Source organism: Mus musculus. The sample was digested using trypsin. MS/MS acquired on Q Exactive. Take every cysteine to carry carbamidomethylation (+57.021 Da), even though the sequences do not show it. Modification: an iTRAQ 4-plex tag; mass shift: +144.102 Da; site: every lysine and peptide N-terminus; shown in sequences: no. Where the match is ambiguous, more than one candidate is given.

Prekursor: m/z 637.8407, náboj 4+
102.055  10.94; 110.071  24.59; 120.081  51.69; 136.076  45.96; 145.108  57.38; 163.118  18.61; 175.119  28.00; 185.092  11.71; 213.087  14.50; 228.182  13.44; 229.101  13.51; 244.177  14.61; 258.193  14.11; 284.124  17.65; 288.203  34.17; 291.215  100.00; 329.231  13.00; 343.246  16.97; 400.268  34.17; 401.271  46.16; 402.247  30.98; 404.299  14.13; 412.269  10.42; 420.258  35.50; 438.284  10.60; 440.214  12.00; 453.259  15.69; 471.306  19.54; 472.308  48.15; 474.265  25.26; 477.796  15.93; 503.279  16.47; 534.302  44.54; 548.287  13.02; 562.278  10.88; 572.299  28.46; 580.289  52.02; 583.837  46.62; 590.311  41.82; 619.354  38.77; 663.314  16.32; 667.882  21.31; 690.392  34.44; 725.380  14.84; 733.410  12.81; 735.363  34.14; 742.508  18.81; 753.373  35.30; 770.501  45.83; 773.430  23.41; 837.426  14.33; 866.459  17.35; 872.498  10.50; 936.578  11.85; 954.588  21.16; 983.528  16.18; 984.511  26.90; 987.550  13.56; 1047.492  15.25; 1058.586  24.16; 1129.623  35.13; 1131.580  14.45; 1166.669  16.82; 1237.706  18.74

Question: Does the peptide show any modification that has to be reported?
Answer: Yes, specifically oxidation on M16.

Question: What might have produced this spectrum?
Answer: RVVVTAPSPDAPMFVM(ox)GVNEK, 0.98

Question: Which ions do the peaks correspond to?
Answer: {"291.215": "y1", "145.108": "intact tag", "120.081": "imm F", "583.837": "b10²⁺", "770.501": "b6", "534.302": "y3", "619.354": "b11²⁺", "420.258": "y2", "690.392": "y5", "402.247": "y2-H2O", "773.430": "y6-CH4SO", "667.882": "b12²⁺", "954.588": "b8", "742.508": "a6", "1237.706": "b11", "284.124": "int. PDA", "1166.669": "b10", "477.796": "b8²⁺", "837.426": "y6", "936.578": "b8-H2O", "102.055": "imm E", "872.498": "y7-CH4SO"}

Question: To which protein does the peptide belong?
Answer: Glyceraldehyde-3-phosphate dehydrogenase, testis-specific (Gapdhs, Q64467), residues 221 to 241.

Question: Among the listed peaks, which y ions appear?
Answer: y1, y2, y3, y5 and y6.

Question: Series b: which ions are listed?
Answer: b6, b8, b10, b11 and b12.